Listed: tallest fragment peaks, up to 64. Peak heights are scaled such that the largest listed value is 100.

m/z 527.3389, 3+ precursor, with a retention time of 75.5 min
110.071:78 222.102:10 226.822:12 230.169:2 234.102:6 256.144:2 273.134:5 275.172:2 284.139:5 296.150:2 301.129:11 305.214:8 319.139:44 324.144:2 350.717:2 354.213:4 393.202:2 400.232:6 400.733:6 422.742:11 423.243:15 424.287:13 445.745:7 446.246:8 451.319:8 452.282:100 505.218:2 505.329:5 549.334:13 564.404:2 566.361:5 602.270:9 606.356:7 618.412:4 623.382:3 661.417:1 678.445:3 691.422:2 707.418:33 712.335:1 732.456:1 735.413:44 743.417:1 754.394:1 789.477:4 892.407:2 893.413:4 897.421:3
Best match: (tmtpro)-TVLNGLNLK(tmtpro)
Chance of being right: 0.90
Also possible: nothing close
Monoisotopic mass: 1578.9954 Da
Error: -0.3 ppm
Share of listed intensity explained: 7%
Backbone bonds with an ion: 7 of 8
Species: Bdellovibrio bacteriovorus
Order taken from the database: T1-V2
Fragment matches:
| m/z | ion |
|---|---|
| 305.21 | intact tag |
| 451.32 | y1 |
| 505.33 | b2 |
| 789.48 | b5 |
| 618.41 | b3 |
| 678.45 | y3 |
| 564.40 | y2 |
| 661.42 | y3-NH3 |
| 732.46 | b4 |

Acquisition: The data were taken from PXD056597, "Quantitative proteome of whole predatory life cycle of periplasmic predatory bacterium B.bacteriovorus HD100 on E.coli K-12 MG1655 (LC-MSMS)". Biological source: Bdellovibrio bacteriovorus HD100. Sample conditions: strain: HD100 and K-12 MG1655; material: cell pellet; genotype: wild type; medium: Ca/HEPES buffer. Proteins were digested with trypsin. The instrument in this experiment was Orbitrap Fusion Lumos.